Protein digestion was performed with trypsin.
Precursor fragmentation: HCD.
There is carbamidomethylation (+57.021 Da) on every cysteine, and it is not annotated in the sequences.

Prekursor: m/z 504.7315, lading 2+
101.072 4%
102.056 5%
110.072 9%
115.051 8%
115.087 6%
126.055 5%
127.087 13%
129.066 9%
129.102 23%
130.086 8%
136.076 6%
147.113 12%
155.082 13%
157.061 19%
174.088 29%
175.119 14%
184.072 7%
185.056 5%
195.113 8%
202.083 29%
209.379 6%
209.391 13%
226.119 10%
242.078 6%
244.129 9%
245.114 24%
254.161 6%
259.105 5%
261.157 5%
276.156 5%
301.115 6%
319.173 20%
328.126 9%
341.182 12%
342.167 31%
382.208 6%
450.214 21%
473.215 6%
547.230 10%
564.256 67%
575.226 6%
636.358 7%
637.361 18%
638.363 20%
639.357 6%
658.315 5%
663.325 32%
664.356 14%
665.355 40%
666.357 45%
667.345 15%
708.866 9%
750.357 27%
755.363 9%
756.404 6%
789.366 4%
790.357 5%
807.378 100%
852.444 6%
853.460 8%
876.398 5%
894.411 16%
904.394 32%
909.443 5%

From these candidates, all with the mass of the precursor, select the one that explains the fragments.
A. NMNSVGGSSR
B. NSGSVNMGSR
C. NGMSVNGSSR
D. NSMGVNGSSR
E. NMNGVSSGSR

Select B (NSGSVNMGSR).

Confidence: 99%
Ions assigned: a2 at 174.088, y1 at 175.119, b2-H2O at 184.072, b2-NH3 at 185.056, b2 at 202.083, int GSV-H2O at 226.119, b3-NH3 at 242.078, int GSV at 244.129, b3 at 259.105, y3 at 319.173, b4-H2O at 328.126, y4 at 450.214, y5-NH3 at 547.230, y5 at 564.256, y6 at 663.325, y7 at 750.357, y8-H2O at 789.366, y8-NH3 at 790.357, y8 at 807.378, y9-H2O at 876.398, y9 at 894.411